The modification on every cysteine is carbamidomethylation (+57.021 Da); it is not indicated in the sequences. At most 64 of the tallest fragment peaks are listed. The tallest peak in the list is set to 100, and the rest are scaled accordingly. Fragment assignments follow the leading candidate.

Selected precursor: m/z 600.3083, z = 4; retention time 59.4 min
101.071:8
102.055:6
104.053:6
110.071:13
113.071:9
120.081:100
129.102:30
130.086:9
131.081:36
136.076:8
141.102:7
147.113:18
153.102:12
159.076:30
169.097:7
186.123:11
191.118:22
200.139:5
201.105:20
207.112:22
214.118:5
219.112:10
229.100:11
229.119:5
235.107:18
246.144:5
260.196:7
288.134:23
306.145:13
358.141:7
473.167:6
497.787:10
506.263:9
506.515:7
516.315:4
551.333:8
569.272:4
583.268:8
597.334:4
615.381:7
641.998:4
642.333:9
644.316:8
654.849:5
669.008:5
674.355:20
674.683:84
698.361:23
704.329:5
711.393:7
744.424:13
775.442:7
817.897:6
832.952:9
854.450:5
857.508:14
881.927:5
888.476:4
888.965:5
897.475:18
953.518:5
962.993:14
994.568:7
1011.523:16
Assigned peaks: imm F (120.081); y17+++ (674.683); a2 (131.081); b2 (159.076); y1-H2O (129.102); y18+++ (698.361); b3-H2O (288.134); internal-SF-CO (207.112); internal-FA-CO (191.118); internal-PM-CO (201.105); y15++ (897.475); y1 (147.113); internal-SF (235.107); y17++ (1011.523); y7 (857.508); y16++ (962.993); y6 (744.424); imm H (110.071); b3 (306.145); internal-PM (229.100); y8++ (497.787); internal-FA (219.112); y14++ (832.952); y16+++ (642.333); y1-NH3 (130.086); imm Q (101.071); y13++ (775.442); y5 (615.381); y2 (260.196); internal-AP-CO (141.102); y8 (994.568); y12++ (711.393); internal-AP (169.097); internal-PME (358.141); internal-PMED (473.167); imm M (104.053); imm E (102.055); internal-LN(+0.98) (229.119); y15-NH3++ (888.965); y11++ (654.849); y10++ (597.334); y15-H2O++ (888.476); y4 (516.315)
Assignment: ASFAPMEDKLN(+0.98)QAHLEVQQLK
ID confidence: highly likely, 90%
Other contenders: ASFAPMEDKLNQ(+0.98)AHLEVQQLK (less likely, 5%)
Same sequence; the site is what is uncertain.
PTMs: deamidation on N11
Calculated mass: 2397.1998 Da
Mass error: +1.8 ppm
Cleavages seen: 17 of 20
Protein's organism: Homo sapiens
Precursor neutral mass: 2397.204 Da

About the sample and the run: The analysed material came from Homo sapiens. Recorded for this sample: material: ejaculated spermatozoa. The digesting enzyme was trypsin. The spectra were recorded with HCD fragmentation.